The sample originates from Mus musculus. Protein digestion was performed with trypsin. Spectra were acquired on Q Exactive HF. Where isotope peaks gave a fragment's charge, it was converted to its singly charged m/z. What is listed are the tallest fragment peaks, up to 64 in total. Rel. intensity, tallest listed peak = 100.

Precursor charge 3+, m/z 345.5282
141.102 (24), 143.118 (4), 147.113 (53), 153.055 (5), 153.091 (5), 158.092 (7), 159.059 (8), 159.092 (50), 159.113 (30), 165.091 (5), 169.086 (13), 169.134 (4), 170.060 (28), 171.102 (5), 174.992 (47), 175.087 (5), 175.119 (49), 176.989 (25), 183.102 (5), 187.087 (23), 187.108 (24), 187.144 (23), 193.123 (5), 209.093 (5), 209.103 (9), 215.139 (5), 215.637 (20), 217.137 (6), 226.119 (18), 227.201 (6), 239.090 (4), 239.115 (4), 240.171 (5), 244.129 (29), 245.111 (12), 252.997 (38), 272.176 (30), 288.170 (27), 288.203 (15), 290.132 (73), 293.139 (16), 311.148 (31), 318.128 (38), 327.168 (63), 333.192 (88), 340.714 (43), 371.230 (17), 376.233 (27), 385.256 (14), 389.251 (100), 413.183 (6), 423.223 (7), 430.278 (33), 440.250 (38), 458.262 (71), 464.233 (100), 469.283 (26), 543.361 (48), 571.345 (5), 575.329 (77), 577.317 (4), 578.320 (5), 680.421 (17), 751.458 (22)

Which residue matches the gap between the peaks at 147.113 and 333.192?
The observed gap, 186.079, agrees with the residue mass of tryptophan (W), 186.079.

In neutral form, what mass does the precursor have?
Neutral mass: 1033.563 Da; formula: (m/z − 1.00728) × 3.

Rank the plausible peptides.
DKTIIMWK
Probability: 0.99

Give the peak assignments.
y1 = 147.11 | immonium W = 159.09 | b2-H2O = 226.12 | b2 = 244.13 | b3-H2O = 327.17 | y2 = 333.19 | b4-H2O = 440.25 | b4 = 458.26 | y3 = 464.23 | b5 = 571.35 | y4 = 577.32